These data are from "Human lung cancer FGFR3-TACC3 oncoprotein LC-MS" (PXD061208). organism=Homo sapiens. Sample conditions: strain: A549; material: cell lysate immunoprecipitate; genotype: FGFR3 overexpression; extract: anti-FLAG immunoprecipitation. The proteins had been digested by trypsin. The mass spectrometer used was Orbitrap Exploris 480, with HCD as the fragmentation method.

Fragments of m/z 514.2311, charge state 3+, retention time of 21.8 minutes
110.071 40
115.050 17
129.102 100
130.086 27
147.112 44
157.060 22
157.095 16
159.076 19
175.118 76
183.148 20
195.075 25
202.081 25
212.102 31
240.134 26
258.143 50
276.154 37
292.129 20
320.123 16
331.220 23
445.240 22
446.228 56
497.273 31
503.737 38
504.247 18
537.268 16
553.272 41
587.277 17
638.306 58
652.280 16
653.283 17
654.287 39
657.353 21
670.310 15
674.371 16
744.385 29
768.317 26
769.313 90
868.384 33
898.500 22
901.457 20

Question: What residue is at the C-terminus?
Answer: It is arginine (R).

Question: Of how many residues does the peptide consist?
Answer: It has 13 residues.

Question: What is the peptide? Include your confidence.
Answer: SNSM[Oxidation]VDVC[Carbamidomethyl]SVDRR (99%)

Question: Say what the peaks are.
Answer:
y1: 175.12
b2: 202.08
y2: 331.22
y7 2+: 446.23
y8 2+: 503.74
y9 2+: 553.27
y11-CH4SO 2+: 638.31
y11 2+: 670.31

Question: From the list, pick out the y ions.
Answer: y1, y2, y7, y8, y9 and y11.

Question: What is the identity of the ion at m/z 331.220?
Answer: m/z 331.220 = y2; the last 2 residues (RR), charge 1+.

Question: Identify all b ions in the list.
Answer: b2.

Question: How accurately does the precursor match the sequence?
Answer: Taking 514.2329 as the calculated m/z, the error equals -3.6 ppm.